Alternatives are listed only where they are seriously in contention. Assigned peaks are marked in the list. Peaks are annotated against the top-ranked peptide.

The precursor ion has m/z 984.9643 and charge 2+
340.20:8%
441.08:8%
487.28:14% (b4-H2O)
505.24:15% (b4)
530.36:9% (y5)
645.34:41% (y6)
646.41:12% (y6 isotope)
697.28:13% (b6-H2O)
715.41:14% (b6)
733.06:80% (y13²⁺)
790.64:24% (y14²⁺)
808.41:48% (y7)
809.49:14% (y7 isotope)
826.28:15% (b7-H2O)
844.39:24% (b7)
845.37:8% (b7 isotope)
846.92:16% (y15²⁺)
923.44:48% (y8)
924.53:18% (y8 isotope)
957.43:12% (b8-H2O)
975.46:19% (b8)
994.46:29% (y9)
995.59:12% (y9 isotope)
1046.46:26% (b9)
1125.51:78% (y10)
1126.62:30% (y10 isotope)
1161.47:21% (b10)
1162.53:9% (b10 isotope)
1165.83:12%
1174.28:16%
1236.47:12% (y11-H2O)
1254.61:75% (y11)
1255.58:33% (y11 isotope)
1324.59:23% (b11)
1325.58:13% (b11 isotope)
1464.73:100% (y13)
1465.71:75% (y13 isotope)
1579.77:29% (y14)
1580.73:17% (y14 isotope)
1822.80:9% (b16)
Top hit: EFLDPIEMADYN(deam)GNLVK
Probability correct: 0.90
Competing matches: EFLDPIEMADYNGN(deam)LVK, 0.05
The fragments leave the site open.
Formula: C88H133N19O30S | Theoretical neutral mass: 1967.9186 Da | Error: -2.3 ppm | Matched intensity: 96% | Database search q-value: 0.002 | Residues the ladder does not order: E1-F2, P5-I6, G13-V16

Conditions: Experimental condition: run type: fraction series; organism: Methanosaeta and Candidatus Velamenicoccus archaeovorus (enrichment culture); material: cells; medium: methanogenic medium with limonene as carbon source; fraction: gel slice 10. For digestion, trypsin was used. The fragmentation method was CID, and the measurements were made on LTQ Orbitrap Velos. Fragment tolerance: 0.5 m/z.